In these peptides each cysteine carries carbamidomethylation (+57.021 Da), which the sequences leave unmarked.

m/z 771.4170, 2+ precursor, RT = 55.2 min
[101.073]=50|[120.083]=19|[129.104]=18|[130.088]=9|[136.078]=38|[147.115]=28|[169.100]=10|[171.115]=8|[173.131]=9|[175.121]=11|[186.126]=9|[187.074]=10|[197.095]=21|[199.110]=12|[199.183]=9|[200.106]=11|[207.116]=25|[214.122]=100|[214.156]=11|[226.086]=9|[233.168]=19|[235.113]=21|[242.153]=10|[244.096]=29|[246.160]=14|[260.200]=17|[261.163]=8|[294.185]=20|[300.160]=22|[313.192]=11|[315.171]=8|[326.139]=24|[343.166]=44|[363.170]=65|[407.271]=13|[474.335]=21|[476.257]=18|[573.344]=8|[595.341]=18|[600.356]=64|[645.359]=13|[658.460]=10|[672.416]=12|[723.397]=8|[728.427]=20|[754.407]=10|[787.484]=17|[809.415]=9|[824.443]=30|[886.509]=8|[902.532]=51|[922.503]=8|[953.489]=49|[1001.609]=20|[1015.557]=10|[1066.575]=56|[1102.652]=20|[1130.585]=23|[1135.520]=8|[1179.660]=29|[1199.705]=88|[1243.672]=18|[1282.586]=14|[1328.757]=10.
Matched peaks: 147.115: y1, 294.185: y2, 407.271: y3, 595.341: y5, 723.397: y6, 824.443: y7, 953.489: y8, 1066.575: y9, 1179.660: y10, 235.113: b2, 363.170: b3, 476.257: b4, 129.104: y1-18, 130.088: y1-17, 645.359: y11-18^2+, 207.116: a2, 313.192: internal AQL, 101.073: imm(Q), 120.083: imm(F), 136.078: imm(Y)
Putative peptide: YAQLLETQGMIFK
Match confidence: very strong, 99%
Calculated mass: 1540.7960 Da
Mass error: +15.2 ppm
Share of listed intensity explained: 38%
Backbone bonds with an ion: 10 of 12
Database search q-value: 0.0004
Stretches of unproven order: Y1-A2, G9-M10
Likely interfering peptide: DAILDEDVVVIDAR, 2+, precursor 771.91. Ions: 175.121: y1, 187.074: b2, 246.160: y2, 300.160: b3, 573.344: y5, 672.416: y6, 886.509: y8, 1015.557: y9, 1130.585: y10, 1243.672: y11

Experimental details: Sample details: material: bacterial cells; medium: meat simulation medium; time: exponential growth phase. Proteolysis: trypsin. Measured on Q Exactive HF-X (HCD).